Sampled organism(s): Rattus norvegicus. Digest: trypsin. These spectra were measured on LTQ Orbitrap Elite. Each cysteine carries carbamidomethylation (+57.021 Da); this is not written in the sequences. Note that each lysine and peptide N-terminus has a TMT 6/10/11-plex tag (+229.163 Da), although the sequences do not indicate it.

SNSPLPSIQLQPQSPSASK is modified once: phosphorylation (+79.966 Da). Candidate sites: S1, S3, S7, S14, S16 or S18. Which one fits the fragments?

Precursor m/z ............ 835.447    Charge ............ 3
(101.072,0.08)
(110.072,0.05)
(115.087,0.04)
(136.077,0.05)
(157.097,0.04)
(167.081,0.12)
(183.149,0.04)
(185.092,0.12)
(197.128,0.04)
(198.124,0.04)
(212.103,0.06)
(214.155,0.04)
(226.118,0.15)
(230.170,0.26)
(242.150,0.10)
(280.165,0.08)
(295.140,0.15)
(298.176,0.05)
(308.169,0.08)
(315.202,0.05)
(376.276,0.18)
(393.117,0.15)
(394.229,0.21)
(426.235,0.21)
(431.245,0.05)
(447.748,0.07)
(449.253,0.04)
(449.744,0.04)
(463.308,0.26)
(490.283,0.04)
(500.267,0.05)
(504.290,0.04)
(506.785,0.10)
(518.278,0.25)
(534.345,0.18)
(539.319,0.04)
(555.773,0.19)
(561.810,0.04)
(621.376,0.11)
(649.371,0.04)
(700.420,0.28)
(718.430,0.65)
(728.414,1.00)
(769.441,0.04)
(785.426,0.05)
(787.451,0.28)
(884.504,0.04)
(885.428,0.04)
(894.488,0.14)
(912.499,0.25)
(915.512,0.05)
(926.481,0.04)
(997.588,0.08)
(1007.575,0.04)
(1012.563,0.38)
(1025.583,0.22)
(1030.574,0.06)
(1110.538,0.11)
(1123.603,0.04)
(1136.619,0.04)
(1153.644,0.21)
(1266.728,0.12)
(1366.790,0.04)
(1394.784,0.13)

Judged by y4 at 621.376 and y5 at 718.430, the fit is to S14 and not to S16. Evidence: y2 at 463.308, y3 at 534.345 and y5 at 718.430. Fits S14. Does not fit S18. The signal assigned to b7 at 912.499, b8 at 1025.583 and b9 at 1153.644 is compatible with S14 and not with S7. The site is S14, that is, SNSPLPSIQLQPQS(ph)PSASK.

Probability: 99%
Ion assignments:
376.276 → y1
463.308 → y2
534.345 → y3
621.376 → y4
718.430 → y5
885.428 → y6
1110.538 → y8
555.773 → y8²⁺
431.245 → b2
518.278 → b3
728.414 → b5
912.499 → b7
1025.583 → b8
1153.644 → b9
1266.728 → b10
1394.784 → b11
700.420 → y5-H2O
787.451 → y6-H3PO4
394.229 → y6-H3PO4²⁺
915.512 → y7-H3PO4
1012.563 → y8-H3PO4
506.785 → y8-H3PO4²⁺
500.267 → b3-H2O
894.488 → b7-H2O
1007.575 → b8-H2O
1136.619 → b9-NH3
490.283 → a3
884.504 → a7
997.588 → a8
1366.790 → a11
157.097 → internal SP-CO
167.081 → internal SP-H2O
185.092 → internal SP
198.124 → internal QP-CO
214.155 → internal IQ-CO
226.118 → internal QP
242.150 → internal IQ
280.165 → internal SPL-H2O
298.176 → internal SPL
393.117 → internal PQS(ph)
426.235 → internal PSIQ
539.319 → internal PSIQL
101.072 → Q immonium
230.170 → tag ion